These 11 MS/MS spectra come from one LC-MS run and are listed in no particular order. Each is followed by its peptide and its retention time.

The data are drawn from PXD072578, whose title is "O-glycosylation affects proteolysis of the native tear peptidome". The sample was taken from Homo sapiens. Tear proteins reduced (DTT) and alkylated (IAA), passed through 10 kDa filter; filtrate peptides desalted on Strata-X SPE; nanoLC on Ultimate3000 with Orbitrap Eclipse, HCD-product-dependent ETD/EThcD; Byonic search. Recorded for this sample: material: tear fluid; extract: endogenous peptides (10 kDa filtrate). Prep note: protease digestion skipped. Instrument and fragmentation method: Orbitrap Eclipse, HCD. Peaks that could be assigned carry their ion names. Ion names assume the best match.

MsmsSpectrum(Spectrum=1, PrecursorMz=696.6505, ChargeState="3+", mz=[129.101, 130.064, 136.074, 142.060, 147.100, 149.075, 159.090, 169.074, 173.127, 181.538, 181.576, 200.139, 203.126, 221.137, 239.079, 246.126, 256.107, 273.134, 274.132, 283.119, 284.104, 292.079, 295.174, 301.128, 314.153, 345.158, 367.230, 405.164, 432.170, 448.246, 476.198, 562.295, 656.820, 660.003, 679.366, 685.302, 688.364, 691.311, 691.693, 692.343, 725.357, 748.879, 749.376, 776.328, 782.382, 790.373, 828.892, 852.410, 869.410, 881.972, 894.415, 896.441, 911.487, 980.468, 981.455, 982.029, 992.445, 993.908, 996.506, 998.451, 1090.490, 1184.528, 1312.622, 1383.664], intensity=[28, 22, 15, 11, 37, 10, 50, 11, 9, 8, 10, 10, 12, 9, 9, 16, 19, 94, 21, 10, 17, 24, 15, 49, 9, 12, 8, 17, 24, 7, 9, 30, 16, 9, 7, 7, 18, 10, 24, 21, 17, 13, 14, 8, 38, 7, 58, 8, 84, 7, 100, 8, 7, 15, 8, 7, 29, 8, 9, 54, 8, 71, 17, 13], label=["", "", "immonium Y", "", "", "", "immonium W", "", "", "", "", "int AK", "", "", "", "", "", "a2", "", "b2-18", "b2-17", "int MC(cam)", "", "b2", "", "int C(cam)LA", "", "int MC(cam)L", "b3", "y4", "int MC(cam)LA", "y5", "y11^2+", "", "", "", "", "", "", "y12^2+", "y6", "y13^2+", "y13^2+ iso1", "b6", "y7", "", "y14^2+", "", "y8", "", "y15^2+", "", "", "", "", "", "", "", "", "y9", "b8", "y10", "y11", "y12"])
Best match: NWMC(cam)LAKWESGYNTRAT (0.99)
RT (min): 58.7

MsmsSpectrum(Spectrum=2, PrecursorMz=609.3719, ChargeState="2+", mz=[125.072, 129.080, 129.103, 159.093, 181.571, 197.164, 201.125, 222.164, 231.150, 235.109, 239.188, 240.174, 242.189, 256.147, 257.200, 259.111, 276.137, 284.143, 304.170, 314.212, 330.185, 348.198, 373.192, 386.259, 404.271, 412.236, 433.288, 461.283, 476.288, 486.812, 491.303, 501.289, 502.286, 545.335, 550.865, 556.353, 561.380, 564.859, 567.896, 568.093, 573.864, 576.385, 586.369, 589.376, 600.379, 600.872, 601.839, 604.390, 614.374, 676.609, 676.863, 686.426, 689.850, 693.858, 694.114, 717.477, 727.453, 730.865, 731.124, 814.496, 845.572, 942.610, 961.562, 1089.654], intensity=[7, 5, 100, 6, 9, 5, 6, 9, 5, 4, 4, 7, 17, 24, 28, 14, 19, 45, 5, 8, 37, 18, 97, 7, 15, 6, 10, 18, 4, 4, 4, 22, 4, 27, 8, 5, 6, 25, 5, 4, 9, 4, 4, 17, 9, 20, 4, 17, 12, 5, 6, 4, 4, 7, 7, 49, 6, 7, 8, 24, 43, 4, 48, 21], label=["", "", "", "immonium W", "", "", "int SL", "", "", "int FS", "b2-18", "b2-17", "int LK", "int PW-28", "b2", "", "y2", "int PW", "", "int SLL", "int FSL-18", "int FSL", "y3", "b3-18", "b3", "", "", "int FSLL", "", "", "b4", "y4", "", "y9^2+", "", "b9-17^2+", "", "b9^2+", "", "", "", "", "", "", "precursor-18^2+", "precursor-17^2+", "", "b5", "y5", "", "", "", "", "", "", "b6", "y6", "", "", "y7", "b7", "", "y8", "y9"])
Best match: KKFSLLKPWA (0.99)
RT (min): 45.9

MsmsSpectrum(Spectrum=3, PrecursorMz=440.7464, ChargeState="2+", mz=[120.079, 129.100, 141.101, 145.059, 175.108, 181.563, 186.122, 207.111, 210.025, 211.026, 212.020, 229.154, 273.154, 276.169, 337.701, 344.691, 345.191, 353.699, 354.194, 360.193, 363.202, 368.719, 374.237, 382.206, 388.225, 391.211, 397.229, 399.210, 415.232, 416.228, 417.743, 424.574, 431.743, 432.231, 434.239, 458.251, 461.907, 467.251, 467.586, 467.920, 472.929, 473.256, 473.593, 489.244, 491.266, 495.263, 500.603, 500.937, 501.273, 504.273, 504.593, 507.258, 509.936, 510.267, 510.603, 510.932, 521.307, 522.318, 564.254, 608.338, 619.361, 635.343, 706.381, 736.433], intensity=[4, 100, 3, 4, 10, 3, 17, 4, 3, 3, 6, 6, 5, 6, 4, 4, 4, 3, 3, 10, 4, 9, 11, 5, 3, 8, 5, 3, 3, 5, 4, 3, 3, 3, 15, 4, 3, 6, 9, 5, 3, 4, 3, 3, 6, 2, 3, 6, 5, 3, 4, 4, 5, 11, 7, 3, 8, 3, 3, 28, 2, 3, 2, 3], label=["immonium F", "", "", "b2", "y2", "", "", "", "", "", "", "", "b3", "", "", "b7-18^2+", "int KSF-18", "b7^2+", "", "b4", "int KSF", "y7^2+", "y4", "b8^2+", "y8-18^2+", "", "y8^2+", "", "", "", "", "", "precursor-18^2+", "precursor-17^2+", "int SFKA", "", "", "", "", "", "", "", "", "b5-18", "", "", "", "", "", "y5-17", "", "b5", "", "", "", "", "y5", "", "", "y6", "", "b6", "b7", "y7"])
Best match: SGKSFKAGV (0.99)
RT (min): 18.3

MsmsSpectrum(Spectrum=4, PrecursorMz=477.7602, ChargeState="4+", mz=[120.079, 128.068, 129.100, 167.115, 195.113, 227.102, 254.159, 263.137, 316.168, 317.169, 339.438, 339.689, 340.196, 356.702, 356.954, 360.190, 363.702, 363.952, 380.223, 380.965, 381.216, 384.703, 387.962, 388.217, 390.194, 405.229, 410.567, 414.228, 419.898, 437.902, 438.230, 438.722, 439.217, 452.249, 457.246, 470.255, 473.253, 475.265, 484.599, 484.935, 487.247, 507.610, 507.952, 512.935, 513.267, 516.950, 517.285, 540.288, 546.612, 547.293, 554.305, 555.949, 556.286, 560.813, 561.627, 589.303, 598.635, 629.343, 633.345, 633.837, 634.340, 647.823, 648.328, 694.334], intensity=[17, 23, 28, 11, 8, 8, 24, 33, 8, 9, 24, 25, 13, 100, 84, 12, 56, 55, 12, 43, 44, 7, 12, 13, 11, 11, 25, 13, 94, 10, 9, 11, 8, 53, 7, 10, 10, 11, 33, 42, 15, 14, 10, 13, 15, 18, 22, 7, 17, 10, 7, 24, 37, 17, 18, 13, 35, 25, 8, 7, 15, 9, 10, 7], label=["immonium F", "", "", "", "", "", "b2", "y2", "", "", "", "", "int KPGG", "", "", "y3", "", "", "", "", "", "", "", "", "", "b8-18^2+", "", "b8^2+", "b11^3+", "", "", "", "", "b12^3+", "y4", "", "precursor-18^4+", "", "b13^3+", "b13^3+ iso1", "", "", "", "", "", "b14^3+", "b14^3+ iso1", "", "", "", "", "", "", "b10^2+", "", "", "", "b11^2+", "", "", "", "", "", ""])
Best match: RPPKPGGHHRHPPPPPF (0.99)
RT (min): 23.2

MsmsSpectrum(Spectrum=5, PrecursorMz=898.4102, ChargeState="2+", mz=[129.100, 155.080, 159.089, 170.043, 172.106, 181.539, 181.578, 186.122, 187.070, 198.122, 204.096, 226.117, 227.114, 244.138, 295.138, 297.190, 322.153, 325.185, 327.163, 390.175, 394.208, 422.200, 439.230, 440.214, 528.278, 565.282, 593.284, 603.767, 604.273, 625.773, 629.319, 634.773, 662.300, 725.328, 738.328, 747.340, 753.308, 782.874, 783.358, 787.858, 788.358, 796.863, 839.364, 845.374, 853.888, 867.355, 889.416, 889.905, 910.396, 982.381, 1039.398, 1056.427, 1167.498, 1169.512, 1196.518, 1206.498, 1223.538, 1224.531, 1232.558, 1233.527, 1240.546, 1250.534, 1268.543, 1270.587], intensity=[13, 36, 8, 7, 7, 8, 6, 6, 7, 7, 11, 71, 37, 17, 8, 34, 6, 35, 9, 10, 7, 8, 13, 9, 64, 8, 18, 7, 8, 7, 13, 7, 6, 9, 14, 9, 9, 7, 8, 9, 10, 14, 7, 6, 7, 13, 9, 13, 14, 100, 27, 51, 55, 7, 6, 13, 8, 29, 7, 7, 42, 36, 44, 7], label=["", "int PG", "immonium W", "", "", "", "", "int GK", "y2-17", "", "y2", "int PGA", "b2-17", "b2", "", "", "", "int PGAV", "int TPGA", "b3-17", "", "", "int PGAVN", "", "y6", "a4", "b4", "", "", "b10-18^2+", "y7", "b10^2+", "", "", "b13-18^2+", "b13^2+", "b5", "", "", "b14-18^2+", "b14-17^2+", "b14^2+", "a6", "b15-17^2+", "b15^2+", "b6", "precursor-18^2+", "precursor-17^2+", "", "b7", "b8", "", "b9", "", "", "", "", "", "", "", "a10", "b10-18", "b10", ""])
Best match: SRYWC(cam)NDGKTPGAVNA (0.99)
RT (min): 35.2

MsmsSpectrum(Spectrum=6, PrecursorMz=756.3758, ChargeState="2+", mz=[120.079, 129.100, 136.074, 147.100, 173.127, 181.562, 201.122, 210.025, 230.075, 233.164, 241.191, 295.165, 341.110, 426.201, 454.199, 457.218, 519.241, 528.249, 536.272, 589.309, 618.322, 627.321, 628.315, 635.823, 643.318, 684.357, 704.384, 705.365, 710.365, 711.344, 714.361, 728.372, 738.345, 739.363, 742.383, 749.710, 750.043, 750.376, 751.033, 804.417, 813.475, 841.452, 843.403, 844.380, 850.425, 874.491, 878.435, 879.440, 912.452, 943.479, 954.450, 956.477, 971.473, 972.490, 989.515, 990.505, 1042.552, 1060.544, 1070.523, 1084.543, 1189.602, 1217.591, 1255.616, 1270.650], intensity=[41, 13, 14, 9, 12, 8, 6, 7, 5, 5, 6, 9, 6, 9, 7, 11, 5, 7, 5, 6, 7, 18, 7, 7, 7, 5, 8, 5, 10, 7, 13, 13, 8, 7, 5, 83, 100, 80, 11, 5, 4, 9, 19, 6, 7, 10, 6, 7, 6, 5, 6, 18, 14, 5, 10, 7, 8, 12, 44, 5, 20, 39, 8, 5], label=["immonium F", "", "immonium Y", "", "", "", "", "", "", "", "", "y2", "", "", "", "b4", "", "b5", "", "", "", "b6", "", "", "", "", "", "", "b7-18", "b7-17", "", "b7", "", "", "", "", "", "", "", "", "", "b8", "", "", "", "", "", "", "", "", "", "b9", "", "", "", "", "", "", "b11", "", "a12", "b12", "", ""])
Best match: NRADAVTLDGGFIY (0.99)
RT (min): 60.5

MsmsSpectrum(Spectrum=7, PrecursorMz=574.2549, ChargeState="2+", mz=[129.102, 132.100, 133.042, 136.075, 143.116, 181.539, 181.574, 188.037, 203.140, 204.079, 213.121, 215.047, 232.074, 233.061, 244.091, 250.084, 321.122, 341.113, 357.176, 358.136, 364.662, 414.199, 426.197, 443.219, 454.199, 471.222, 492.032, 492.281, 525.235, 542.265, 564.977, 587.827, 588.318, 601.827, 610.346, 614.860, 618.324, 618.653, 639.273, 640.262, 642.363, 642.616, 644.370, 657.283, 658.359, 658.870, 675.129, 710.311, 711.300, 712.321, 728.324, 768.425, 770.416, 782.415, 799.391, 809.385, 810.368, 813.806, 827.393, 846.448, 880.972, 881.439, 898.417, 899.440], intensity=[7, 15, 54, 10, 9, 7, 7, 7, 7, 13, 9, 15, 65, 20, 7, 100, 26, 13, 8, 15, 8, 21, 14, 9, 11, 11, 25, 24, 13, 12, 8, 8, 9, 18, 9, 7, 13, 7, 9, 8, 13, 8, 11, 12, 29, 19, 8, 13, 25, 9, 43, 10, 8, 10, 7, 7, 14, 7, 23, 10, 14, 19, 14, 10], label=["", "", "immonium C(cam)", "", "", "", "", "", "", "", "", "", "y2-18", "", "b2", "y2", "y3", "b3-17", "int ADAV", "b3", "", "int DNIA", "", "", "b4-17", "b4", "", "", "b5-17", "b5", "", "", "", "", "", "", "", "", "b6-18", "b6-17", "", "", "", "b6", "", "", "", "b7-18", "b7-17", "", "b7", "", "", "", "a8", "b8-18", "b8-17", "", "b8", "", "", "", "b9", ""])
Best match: QDNIADAVAC(cam)A (0.99)
RT (min): 48.9

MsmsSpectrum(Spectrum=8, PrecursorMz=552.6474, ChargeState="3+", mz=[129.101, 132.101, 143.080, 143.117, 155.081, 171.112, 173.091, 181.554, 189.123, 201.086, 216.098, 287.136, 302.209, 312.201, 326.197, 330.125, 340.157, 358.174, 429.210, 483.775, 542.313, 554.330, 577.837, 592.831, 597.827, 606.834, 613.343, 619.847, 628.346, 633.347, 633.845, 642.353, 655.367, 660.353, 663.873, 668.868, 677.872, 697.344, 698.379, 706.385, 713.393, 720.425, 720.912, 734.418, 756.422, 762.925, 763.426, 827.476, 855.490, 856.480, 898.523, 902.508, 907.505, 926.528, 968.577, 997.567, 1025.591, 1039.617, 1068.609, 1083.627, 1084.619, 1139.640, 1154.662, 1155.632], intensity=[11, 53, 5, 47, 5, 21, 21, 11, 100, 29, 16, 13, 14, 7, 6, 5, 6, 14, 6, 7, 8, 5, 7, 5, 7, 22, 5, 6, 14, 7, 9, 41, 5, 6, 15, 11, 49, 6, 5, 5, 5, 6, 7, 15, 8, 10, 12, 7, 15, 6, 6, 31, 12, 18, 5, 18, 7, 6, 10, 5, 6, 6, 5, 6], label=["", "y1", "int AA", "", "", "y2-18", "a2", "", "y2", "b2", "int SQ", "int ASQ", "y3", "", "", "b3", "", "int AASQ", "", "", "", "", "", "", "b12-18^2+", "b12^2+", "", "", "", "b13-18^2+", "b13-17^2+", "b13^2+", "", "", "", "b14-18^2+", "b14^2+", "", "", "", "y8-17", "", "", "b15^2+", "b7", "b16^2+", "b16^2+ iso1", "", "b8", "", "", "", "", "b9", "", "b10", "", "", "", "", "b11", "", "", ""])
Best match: AEEGKKLVAASQAALGL (0.99)
RT (min): 53.2

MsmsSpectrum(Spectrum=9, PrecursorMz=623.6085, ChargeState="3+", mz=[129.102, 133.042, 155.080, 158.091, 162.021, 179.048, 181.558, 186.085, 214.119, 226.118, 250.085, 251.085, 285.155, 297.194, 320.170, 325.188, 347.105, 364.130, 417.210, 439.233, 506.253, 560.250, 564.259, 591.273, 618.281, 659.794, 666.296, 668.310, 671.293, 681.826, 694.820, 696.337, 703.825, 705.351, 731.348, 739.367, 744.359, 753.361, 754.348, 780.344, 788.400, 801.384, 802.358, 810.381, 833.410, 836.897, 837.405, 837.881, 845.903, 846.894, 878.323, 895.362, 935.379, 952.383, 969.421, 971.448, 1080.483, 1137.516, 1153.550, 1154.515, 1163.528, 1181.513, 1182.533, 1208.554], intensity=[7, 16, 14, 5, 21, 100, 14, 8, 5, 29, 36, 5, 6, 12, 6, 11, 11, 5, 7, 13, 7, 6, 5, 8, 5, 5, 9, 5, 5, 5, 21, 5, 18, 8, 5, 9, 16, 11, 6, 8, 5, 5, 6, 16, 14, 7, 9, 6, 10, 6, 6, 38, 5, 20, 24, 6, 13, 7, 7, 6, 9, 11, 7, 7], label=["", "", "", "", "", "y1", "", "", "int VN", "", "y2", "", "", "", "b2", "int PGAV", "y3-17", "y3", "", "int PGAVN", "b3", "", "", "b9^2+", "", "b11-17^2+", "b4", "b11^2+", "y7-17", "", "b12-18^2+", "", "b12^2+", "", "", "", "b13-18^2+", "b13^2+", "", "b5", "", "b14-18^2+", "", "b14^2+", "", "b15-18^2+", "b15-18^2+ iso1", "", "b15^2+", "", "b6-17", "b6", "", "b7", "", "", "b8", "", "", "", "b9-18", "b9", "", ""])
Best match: RYWC(cam)NDGKTPGAVNAC(cam) (0.99)
RT (min): 34.7

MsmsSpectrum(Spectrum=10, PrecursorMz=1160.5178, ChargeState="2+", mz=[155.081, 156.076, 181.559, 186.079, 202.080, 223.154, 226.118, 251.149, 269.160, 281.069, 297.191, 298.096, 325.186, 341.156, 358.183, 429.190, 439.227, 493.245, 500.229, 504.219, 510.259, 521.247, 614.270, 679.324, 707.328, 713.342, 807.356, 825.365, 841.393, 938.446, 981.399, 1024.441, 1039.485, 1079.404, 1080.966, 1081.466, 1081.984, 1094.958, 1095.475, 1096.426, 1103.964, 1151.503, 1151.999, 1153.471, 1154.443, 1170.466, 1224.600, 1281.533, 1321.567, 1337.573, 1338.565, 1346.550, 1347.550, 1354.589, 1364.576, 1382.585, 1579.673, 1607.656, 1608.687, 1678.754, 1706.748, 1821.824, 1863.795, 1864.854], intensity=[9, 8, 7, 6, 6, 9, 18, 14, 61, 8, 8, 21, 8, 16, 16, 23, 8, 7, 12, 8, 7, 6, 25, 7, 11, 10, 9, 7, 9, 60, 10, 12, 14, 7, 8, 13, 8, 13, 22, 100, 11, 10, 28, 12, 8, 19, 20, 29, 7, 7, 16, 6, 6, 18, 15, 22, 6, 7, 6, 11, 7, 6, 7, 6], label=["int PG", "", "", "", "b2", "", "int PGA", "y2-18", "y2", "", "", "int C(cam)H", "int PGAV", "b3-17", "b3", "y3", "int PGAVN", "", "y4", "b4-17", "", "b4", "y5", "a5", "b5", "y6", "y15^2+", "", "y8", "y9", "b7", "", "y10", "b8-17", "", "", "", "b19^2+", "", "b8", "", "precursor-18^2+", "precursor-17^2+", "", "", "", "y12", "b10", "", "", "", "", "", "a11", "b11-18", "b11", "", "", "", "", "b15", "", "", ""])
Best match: NSRYWC(cam)NDGKTPGAVNAC(cam)HL (0.99)
RT (min): 39.3

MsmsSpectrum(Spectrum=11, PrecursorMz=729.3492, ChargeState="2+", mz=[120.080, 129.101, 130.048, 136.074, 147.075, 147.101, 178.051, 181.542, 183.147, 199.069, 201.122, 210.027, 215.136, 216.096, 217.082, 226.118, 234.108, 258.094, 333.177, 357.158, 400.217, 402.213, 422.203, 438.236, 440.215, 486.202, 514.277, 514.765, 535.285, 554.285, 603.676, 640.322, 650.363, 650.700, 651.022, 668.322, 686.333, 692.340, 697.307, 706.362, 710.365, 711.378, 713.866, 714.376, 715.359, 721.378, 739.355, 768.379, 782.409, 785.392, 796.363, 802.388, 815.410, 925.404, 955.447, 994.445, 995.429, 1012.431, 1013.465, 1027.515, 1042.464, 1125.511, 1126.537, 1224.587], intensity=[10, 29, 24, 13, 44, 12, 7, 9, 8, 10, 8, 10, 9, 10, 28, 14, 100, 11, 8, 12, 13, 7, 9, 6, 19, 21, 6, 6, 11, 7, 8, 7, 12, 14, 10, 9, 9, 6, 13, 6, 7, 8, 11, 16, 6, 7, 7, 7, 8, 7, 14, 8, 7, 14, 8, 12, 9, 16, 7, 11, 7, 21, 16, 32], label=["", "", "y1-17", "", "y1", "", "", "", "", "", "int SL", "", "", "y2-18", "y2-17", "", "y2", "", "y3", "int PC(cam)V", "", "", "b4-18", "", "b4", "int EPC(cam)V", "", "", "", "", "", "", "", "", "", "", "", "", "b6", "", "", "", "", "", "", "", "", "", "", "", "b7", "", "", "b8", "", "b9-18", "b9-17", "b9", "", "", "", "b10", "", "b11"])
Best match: (pyro)-QAKEPC(cam)VESLVSQ (0.99)
RT (min): 54.2